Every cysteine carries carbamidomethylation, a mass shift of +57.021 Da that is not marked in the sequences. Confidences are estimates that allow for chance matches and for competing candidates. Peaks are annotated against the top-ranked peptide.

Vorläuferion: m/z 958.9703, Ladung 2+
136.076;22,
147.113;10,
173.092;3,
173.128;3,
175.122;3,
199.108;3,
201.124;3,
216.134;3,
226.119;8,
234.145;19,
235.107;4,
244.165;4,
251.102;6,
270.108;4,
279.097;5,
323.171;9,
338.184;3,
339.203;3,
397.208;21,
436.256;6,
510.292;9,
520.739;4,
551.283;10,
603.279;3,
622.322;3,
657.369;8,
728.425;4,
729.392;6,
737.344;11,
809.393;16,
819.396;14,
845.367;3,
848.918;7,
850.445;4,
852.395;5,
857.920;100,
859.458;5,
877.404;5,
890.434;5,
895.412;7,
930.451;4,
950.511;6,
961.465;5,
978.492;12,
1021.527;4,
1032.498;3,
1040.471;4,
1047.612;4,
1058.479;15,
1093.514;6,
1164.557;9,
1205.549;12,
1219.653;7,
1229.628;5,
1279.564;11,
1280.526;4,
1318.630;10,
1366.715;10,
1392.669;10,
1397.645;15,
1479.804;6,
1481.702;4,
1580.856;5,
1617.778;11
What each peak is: 147.113: y(1) +K | 234.145: y(2) +S | 510.292: y(4) +LY | 978.492: y(8) | 1093.514: y(9) +D | 1164.557: y(10) +A | 1392.669: y(12) +LD | 1617.778: y(14) +PQ | 809.393: y(14)(2+) | 857.920: y(15)(2+) +P | 397.208: b(4) | 216.134: y(2)-18 | 961.465: y(8)-17 | 848.918: y(15)-18(2+) | 199.108: TP internal | 226.119: PQ internal | 251.102: YS internal | 323.171: PPQ internal | 339.203: PQL internal | 436.256: PPQL internal | 551.283: PPQLD internal | 622.322: PPQLDA internal | 136.076: imm Y
Leading candidate: TTPPQLDADGTYFLYSK, 99%
PTMs: none; Precursor error: +3.0 ppm; Share of listed intensity explained: 56%; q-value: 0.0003

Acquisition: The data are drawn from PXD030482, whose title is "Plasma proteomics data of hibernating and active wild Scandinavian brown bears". This one is from Ursus arctos arctos. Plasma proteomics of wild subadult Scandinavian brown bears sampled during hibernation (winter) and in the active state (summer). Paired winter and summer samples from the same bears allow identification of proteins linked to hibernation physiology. The proteins were cleaved with trypsin. Spectra from Q Exactive HF, fragmentation method HCD.